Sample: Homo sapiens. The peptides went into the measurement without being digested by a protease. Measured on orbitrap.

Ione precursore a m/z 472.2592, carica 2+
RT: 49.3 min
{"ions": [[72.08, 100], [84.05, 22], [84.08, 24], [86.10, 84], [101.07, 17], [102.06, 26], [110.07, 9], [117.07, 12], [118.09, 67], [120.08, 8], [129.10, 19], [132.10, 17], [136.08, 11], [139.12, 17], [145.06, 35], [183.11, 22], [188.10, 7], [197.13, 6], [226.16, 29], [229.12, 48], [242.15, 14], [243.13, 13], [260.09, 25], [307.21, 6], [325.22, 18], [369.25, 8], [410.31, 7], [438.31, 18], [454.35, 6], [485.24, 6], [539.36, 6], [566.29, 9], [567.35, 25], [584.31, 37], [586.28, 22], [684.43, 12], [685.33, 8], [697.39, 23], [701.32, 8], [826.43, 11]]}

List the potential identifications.
SGDPKVIEV - firm, 99%

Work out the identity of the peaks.
72.08 -> V immonium, 84.05 -> E-H2O immonium, 84.08 -> K-NH3 immonium, 86.10 -> L/I immonium, 102.06 -> E immonium, 117.07 -> a2, 118.09 -> y1, 145.06 -> b2, 226.16 -> internal PK, 229.12 -> y2-H2O, 243.13 -> internal IE, 260.09 -> b3, 325.22 -> internal PKV, 438.31 -> internal PKVI, 485.24 -> b5, 566.29 -> b6-H2O, 567.35 -> internal PKVIE, 584.31 -> b6, 684.43 -> y6, 697.39 -> b7, 826.43 -> b8

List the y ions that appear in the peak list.
y1 and y6.

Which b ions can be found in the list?
b2, b3, b5, b6, b7 and b8.

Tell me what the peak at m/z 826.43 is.
Peak m/z 826.43 -> b8: the first 8 residues (SGDPKVIE), charge 1+.

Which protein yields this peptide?
Microtubule-actin cross-linking factor 1, isoforms 6/7 (MACF1, O94854), residues 2380 to 2388.